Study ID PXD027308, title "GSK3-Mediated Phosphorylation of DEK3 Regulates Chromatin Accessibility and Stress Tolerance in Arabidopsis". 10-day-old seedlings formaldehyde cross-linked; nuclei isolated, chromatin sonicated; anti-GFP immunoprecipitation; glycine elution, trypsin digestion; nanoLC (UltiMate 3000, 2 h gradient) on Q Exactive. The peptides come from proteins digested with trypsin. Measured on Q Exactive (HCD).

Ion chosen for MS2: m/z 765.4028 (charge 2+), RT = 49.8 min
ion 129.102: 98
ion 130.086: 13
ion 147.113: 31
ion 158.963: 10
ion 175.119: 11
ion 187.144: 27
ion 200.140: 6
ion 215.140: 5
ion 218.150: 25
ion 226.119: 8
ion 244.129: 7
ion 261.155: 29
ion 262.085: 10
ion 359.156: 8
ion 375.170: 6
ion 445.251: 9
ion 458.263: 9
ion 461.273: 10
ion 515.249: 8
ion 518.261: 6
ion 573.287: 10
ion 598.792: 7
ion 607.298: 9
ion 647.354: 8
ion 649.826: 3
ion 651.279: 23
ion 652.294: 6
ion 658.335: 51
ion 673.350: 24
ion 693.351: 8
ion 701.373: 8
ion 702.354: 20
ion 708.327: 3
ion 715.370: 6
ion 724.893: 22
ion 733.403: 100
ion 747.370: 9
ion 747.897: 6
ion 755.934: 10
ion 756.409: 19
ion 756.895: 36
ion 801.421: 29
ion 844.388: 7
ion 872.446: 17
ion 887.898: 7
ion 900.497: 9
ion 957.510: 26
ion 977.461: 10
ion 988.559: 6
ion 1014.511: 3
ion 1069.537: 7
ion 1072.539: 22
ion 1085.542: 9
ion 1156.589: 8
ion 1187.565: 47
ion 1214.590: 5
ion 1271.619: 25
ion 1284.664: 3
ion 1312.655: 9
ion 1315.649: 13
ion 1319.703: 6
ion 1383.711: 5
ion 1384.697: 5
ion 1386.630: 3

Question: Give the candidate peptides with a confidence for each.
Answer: TLKDDGVVQENGVR (prob. 0.99)

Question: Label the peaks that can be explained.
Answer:
175.119 → y1
187.144 → a2
215.140 → b2
359.156 → int. KDD
445.251 → y4
458.263 → b4
573.287 → b5
649.826 → y12-NH3 2+
658.335 → y12 2+
702.354 → y6
801.421 → y7
900.497 → y8
957.510 → y9
1072.539 → y10
1085.542 → b10
1187.565 → y11
1315.649 → y12